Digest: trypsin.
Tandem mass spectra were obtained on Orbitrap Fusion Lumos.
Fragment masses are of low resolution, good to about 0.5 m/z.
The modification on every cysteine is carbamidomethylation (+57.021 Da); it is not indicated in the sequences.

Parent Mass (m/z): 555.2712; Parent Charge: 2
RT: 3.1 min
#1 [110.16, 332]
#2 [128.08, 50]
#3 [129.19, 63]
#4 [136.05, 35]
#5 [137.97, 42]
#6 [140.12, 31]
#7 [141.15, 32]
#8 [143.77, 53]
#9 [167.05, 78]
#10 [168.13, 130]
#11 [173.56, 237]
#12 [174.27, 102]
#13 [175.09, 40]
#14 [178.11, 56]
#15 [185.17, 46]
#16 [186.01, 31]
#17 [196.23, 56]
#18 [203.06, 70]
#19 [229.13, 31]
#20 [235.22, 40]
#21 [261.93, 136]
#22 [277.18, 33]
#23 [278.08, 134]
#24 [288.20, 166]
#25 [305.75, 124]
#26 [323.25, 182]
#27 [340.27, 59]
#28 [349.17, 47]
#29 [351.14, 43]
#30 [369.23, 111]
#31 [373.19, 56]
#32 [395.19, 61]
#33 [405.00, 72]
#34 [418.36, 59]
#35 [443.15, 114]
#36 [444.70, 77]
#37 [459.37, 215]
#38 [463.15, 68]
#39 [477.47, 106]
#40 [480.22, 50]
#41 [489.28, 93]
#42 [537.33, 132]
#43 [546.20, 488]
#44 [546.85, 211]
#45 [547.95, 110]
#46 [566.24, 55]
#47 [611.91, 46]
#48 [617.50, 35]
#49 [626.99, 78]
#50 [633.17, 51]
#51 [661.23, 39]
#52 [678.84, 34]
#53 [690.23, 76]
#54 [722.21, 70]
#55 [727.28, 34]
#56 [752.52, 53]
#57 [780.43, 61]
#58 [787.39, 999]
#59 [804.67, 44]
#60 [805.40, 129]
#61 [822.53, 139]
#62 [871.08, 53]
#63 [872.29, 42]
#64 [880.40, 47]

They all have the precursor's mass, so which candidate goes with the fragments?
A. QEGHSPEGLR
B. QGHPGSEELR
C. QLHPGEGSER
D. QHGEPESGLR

It is B, QGHPGSEELR.

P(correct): 99%
Peak identities: imm. H = 110.16 | b2-H2O+ = 168.13 | y2+ = 288.20 | b3+ = 323.25 | b5-H2O+ or b9-H2O++ = 459.37 | y6+ = 690.23 | y7+ = 787.39 | b8-NH3+ = 805.40 | b8+ = 822.53